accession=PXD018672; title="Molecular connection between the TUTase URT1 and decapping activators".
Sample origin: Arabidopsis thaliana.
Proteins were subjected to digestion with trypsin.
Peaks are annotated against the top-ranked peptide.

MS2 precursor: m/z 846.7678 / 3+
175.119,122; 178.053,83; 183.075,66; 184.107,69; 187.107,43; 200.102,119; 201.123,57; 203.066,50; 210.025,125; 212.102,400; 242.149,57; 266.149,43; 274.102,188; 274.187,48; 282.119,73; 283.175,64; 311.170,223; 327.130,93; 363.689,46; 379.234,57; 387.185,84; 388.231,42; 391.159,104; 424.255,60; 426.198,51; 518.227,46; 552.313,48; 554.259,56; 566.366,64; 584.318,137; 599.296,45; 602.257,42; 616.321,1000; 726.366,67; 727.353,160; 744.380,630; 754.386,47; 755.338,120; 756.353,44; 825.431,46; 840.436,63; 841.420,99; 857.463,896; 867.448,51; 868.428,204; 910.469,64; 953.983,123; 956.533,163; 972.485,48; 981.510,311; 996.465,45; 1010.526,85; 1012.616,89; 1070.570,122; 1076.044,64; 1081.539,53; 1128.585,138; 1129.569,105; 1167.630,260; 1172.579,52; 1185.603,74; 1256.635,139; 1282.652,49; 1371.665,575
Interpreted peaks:
| m/z | ion |
|---|---|
| 175.119 | y1 |
| 274.187 | y2 |
| 388.231 | y3 |
| 616.321 | y5 |
| 744.380 | y6 |
| 857.463 | y7 |
| 956.533 | y8 |
| 1070.570 | y9 |
| 1167.630 | y10 |
| 584.318 | y10++ |
| 1282.652 | y11 |
| 200.102 | b2 |
| 755.338 | b7 |
| 868.428 | b8 |
| 981.510 | b9 |
| 1128.585 | b10 |
| 1185.603 | b11 |
| 1256.635 | b12 |
| 1371.665 | b13 |
| 841.420 | b16++ |
| 1010.526 | b19++ |
| 1076.044 | b20++ |
| 599.296 | y5-NH3 |
| 727.353 | y6-NH3 |
| 840.436 | y7-NH3 |
| 183.075 | b2-NH3 |
| 184.107 | internal-PN-CO |
| 212.102 | internal-PN |
| 242.149 | internal-IQ |
| 311.170 | internal-PNV |
| 327.130 | internal-DPN |
| 391.159 | internal-FGAD |
| 424.255 | internal-PNVI |
| 426.198 | internal-DPNV |
| 552.313 | internal-PNVIQ |
Putative peptide: AQEAFAHLIFGADPNVIQPMNVR
ID confidence: 99%
Mods: none; Elemental formula: C114H176N32O32S; Calculated monoisotopic mass: 2537.2849 Da; Precursor error: -1.3 ppm; Intensity explained: 78%; Bonds covered: 17 of 22; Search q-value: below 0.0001